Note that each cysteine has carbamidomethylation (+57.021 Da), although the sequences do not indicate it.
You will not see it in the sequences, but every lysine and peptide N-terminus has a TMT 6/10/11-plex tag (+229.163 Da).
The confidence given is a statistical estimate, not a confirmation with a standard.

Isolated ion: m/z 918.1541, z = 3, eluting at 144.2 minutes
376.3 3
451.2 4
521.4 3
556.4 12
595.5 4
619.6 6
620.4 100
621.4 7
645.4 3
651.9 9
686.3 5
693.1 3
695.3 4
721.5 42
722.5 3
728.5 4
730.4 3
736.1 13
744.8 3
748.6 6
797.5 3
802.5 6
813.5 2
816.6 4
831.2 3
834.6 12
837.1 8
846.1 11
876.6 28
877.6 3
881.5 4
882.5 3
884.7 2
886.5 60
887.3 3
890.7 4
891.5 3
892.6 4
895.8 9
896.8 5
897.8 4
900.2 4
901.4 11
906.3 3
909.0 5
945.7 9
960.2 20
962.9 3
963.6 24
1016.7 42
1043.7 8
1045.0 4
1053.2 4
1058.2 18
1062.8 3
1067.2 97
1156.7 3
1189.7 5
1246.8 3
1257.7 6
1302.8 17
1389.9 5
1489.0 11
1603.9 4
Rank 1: QYVQQPTDLSVDSVELTPM(ox)K (near certain)
Modifications: oxidation on M19 | Calculated monoisotopic mass: 2751.4406 Da | Mass error: -0.1 ppm | Explained intensity: 80% | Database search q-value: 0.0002 | From protein: Hyccin 2 (HYCC2, Q8IXS8) | Location: 407-426 | Measured neutral mass: 2751.440 Da | Residues whose order the peaks leave open: Q1-Y2, V3-Q4, T7-D8, T17-M19
Interpreted peaks:
376.3	y(1)
521.4	b(2)
620.4	y(3) or b(3)
651.9	b(9)^2
721.5	y(4)
722.5	y(4) M+1
736.1	b(11)-H2O^2
748.6	b(4)
802.5	b(12)^2
816.6	y(5)-H2O
834.6	y(5)
837.1	b(13)-H2O^2
846.1	b(13)^2
876.6	b(5)
877.6	b(5) M+1
881.5	y(14)-H2O^2
886.5	b(14)-H2O^2
890.7	y(14)^2
895.8	b(14)^2
945.7	y(6)-H2O or a(6)
960.2	b(15)^2
963.6	y(6)
1016.7	b(16)^2
1058.2	b(17)-H2O^2 or y(17)-H2O^2
1062.8	y(7)
1067.2	y(17)^2 or b(17)^2
1189.7	b(8)
1246.8	y(9)-H2O
1302.8	b(9)
1389.9	b(10)
1489.0	b(11)
1603.9	b(12)

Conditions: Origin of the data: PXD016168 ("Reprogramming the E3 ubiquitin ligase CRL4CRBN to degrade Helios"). Taxonomy: Homo sapiens. Conditions of this sample: run type: fraction series; strain: Jurkat; material: cells; health: T-cell acute lymphoblastic leukemia cell line; time: 4 hours; tmt channels: vehicle (DMSO) x3, ALV1 1 µM, ALV2 1 µM; fraction: 18. Enzyme used for proteolysis: trypsin. The measurements used Orbitrap Fusion Lumos as the mass spectrometer and CID for fragmentation. Expect fragment mass errors of up to 0.5 m/z.